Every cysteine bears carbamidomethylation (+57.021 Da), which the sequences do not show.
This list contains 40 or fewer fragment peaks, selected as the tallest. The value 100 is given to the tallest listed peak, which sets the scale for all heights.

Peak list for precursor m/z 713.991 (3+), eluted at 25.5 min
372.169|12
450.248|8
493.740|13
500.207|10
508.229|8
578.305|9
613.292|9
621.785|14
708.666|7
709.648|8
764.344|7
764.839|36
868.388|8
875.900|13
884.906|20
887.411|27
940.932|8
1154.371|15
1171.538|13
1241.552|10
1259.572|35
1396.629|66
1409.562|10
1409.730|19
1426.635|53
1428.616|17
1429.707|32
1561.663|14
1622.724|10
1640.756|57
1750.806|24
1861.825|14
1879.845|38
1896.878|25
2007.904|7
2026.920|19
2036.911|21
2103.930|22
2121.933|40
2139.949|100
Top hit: NEQQIMHSGEVGDHQQFR, 99%
Formula: C88H134N30O31S | Calculated mass: 2138.9552 Da | Explained intensity: 57% | Backbone bonds with an ion: 10 of 17 | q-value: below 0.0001 | Protein match: Complement C1q-like protein 2 (LOC115149156, A0A674AMY9) | Protein positions: 201-218 | Neutral mass: 2138.951 Da | Stretches of unproven order: N1-E2, S8-E10, G12-H14, Q16-R18
Fragment matches: 2139.949 precursor+, 1396.629 y12+, 1640.756 y14+, 1879.845 y16-NH3+, 1259.572 y11+, 887.411 y7+, 1896.878 y16+, 1750.806 y15-H2O+, 884.906 y15++, 621.785 y11-NH3++, 875.900 y15-H2O++, 493.740 y8++, 1622.724 y14-H2O+, 500.207 b4+, 1241.552 y11-H2O+, 613.292 b5+, 578.305 y4+, 450.248 y3+, 764.344 y13++, 2007.904 y17-H2O+

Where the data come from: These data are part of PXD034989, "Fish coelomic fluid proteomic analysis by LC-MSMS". For digestion, trypsin was used. Data were collected on timsTOF Pro.